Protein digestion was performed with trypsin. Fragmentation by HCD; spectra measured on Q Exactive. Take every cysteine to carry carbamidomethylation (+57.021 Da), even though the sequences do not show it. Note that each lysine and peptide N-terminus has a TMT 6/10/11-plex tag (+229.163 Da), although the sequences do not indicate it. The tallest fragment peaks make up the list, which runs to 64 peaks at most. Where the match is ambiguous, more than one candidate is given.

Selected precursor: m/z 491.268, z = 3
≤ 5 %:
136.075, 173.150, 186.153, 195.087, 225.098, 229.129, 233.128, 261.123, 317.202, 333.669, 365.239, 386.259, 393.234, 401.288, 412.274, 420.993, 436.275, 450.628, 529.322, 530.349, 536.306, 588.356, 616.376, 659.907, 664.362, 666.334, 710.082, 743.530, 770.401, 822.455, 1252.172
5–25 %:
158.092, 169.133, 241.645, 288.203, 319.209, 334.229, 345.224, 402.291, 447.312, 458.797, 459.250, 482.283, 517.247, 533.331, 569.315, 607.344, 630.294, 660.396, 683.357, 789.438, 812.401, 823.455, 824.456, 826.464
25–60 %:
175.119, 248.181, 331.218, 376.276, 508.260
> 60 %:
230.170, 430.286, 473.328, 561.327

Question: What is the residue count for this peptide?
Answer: Length: 11 residues.

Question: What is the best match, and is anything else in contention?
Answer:
#1 TVMVENSHGLR, firm

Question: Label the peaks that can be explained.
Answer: y1-NH3+ at 158.092, y1+ at 175.119, internal-HG at 195.087, internal-SH at 225.098, tag ion at 230.170, y4++ at 241.645, y2+ at 288.203, b1+ at 331.218, y6-NH3++ at 333.669, y3+ at 345.224, a2+ at 402.291, b2-H2O+ at 412.274, b2+ at 430.286, y4+ at 482.283, a3+ at 533.331, b3+ at 561.327, y5+ at 569.315, b4+ at 660.396, y6-NH3+ at 666.334, y6+ at 683.357, b5+ at 789.438, y7+ at 812.401

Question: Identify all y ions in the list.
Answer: y1, y2, y3, y4, y5, y6 and y7.